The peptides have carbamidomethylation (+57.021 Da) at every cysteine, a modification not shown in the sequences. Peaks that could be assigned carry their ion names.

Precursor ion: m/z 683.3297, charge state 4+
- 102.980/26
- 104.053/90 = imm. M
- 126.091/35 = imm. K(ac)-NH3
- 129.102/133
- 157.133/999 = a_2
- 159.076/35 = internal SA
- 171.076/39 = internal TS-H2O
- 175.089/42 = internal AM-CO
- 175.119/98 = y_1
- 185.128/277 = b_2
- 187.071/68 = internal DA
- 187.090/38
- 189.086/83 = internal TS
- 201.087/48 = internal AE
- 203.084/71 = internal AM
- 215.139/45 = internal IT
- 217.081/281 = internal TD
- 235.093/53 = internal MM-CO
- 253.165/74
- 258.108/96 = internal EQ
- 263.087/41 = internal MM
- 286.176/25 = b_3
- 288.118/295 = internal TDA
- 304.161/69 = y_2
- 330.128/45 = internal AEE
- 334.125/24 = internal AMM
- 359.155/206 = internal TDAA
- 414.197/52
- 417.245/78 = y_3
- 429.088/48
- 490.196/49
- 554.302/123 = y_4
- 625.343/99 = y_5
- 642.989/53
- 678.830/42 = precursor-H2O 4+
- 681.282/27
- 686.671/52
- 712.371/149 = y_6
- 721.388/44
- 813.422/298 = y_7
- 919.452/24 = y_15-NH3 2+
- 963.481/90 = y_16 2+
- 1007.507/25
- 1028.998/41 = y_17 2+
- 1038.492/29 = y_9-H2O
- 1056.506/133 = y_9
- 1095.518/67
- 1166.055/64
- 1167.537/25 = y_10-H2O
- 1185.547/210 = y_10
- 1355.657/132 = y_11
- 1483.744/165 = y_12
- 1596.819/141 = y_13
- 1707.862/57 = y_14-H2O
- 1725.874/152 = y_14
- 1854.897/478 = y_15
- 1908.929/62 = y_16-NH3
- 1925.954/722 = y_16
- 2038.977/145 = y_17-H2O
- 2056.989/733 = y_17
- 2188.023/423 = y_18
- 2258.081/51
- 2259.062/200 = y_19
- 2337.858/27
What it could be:
1) AITDAAMMAEELKK[+42.0106]EQDTSAHLER, 90%
2) AITDAAMMAEELK[+42.0106]KEQDTSAHLER, 5%
The fragments leave the site open.
PTMs: acetylation on K14
Molecular formula: C113H188N32O42S2
Theoretical neutral mass: 2729.3000 Da
Precursor error: -3.8 ppm
Explained intensity: 90%
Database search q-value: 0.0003
Neutral mass: 2729.290 Da
Order not shown by the fragments: A1-I2, D4-A5, Q16-D17

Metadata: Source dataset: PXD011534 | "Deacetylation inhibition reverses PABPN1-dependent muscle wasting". Sample from Mus musculus. Sample conditions: genotype: PABPN1 knockdown (shRNA); extract: acetyl-lysine peptide enrichment. Digestion: trypsin. Analysis was carried out on Q Exactive.